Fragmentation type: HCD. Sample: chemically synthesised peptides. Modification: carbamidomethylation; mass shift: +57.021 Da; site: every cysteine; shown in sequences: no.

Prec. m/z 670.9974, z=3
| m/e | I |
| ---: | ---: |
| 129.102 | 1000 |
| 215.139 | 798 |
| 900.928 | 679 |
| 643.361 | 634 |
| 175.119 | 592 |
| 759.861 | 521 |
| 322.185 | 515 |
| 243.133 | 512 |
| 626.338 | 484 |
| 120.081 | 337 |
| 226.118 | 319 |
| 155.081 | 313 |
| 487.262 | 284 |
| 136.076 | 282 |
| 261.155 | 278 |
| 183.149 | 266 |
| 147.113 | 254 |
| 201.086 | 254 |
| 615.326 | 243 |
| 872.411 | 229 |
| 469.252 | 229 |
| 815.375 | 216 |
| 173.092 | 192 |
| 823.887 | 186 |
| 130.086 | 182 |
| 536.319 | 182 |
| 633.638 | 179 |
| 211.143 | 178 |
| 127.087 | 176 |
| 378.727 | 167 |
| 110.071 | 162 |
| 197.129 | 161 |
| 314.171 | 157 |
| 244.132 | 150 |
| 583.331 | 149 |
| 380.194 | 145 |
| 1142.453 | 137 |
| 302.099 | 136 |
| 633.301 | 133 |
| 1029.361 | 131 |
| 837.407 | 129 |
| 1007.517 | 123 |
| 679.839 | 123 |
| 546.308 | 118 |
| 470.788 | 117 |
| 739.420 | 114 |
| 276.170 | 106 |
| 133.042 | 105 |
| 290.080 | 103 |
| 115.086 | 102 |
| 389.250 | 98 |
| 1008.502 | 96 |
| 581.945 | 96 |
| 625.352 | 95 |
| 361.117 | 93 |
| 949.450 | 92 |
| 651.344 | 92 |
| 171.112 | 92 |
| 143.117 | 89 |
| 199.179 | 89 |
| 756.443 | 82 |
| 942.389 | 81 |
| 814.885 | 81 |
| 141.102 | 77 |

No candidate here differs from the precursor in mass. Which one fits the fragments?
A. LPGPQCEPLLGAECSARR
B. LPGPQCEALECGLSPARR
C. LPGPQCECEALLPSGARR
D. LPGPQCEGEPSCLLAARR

C, that is, LPGPQCECEALLPSGARR. Matched b and y ions per candidate: 9 for A, 11 for B, 17 for C and 9 for D.

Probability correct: 99%
Assignments:
y1: 175.119
y5: 546.308
y6: 643.361
y6++: 322.185
y7: 756.443
y7++: 378.727
y9++: 470.788
y11++: 615.326
y12++: 679.839
y13++: 759.861
y14++: 823.887
y15++: 872.411
y15+++: 581.945
y16++: 900.928
y17++: 949.450
y17+++: 633.301
b2: 211.143
b8: 942.389
b10: 1142.453
y6-H2O: 625.352
y6-NH3: 626.338
y7-NH3: 739.420
y14-H2O++: 814.885
y14-NH3++: 815.375
a2: 183.149
internal PG-CO: 127.087
internal PG: 155.081
internal EA-CO: 173.092
internal EA: 201.086
internal PQ: 226.118
internal CE: 290.080
internal EAL: 314.171
internal CEA: 361.117
internal PGPQ: 380.194
internal PSGAR: 469.252
Imm-C(cam): 133.042
y17+++ iso1: 633.638